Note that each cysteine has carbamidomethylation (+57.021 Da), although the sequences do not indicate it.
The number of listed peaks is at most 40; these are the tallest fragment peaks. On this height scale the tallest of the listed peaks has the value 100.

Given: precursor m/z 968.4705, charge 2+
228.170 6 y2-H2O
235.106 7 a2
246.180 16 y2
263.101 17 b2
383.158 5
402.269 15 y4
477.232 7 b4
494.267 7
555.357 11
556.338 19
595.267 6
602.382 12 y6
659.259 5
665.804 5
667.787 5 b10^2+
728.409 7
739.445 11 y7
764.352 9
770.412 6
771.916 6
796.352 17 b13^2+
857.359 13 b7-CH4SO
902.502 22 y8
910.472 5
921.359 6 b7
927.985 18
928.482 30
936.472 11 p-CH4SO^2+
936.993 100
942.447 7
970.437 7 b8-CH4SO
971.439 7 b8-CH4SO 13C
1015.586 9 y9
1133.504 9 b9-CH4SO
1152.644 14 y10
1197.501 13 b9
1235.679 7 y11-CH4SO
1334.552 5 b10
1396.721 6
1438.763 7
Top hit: FDLTCM[+15.9949]HIYHSLGVVK, probability 99%
Modifications: oxidation on M6
Formula: C87H134N22O24S2
Theoretical neutral mass: 1934.9383 Da
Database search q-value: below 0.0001
Taxon: Flavobacterium johnsoniae
Observed mass: 1934.926 Da
Residues whose order the peaks leave open: F1-D2, L3-T4, C5-M6, S11-L12, V15-K16

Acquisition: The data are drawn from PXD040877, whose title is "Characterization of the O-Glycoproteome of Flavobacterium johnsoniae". Organism of origin: Flavobacterium johnsoniae UW101. Recorded for this sample: strain: UW101; material: soluble fraction; extract: SDS-PAGE gel bands, trypsin digest. Proteolysis: trypsin. The instrument was Orbitrap Fusion Lumos.